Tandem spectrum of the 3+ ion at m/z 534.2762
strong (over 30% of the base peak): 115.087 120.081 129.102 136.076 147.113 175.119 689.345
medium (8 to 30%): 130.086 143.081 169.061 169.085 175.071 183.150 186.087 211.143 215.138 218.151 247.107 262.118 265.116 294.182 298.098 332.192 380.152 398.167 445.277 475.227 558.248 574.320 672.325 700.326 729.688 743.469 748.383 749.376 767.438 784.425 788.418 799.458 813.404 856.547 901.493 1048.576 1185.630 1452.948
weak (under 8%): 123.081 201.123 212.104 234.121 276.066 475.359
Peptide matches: {"AALC[Carbamidomethyl]HFIVDELNAK": "confident, 99%"}
Mods: carbamidomethylation on C4 | Formula: C71H113N19O21S | Mass error: -0.7 ppm | Matched intensity: 55% | Bonds covered: 11 of 13 | Source protein: Beta-soluble NSF attachment protein (Napb, P28663) | Organism: Mus musculus | Measured neutral mass: 1599.807 Da
Peak identities:
a2	115.087
F immonium	120.081
y1-18	129.102
y1-17	130.086
b2	143.081
y1	147.113
int(NA)	186.087
y2-17	201.123
y2	218.151
int(C[Carbamidomethyl]H)	298.098
y3	332.192
y4	445.277
int(LC[Carbamidomethyl]HF)	558.248
y5	574.320
y6-17	672.325
y6	689.345
b6	700.326
y7	788.418
b7	813.404
y8	901.493
y9	1048.576
y10	1185.630

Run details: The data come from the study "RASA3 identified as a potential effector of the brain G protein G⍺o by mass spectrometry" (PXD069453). In terms of species, the sample is from Mus musculus. Experimental condition: material: whole brain lysate immunoprecipitate; treatment: control IgG IP; extract: gel plug in-gel tryptic digest. Proteins were subjected to digestion with trypsin. The peptide ions were fragmented by HCD; the mass spectrometer was Q Exactive Plus.